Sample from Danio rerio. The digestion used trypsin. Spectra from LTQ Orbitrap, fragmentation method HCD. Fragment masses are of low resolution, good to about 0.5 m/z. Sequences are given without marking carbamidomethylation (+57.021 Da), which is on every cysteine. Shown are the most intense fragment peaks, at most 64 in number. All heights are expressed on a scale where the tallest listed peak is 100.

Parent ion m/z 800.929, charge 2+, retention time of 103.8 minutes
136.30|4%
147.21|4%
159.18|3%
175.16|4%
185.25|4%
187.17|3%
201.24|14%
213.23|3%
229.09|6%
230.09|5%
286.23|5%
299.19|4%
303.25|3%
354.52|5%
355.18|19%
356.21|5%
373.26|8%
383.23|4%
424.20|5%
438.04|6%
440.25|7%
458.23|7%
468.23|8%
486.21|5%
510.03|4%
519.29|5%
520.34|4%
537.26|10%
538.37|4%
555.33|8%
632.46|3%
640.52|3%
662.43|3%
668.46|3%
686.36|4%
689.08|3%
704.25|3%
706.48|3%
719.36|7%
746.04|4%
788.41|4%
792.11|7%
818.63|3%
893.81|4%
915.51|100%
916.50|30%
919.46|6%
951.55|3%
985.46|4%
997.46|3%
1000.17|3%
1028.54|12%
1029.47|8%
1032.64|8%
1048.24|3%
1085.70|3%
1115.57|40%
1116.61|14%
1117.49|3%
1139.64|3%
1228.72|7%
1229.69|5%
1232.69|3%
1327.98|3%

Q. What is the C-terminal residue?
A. R (arginine).

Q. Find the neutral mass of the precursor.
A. 1599.843 Da [(m/z − 1.00728) × 2].

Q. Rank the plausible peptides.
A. DLGSISLPVSLSEQR
How sure: very high, 99%

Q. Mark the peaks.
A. [(175.16, "y1"), (303.25, "y2"), (519.29, "y4"), (632.46, "y5"), (719.36, "y6"), (915.51, "y8"), (1028.54, "y9"), (1115.57, "y10"), (1228.72, "y11"), (229.09, "b2"), (373.26, "b4"), (486.21, "b5"), (686.36, "b7"), (355.18, "b4-18"), (468.23, "b5-18"), (555.33, "b6-18"), (668.46, "b7-18"), (951.55, "b10-18"), (201.24, "a2"), (792.11, "p-18^2+"), (356.21, "b4-18 iso1"), (916.50, "y8 iso1"), (1029.47, "y9 iso1"), (1116.61, "y10 iso1"), (1229.69, "y11 iso1")]

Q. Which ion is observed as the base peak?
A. For m/z 915.51, the assignment is y8: the last 8 residues (PVSLSEQR), charge 1+.

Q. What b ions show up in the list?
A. b2, b4, b5 and b7.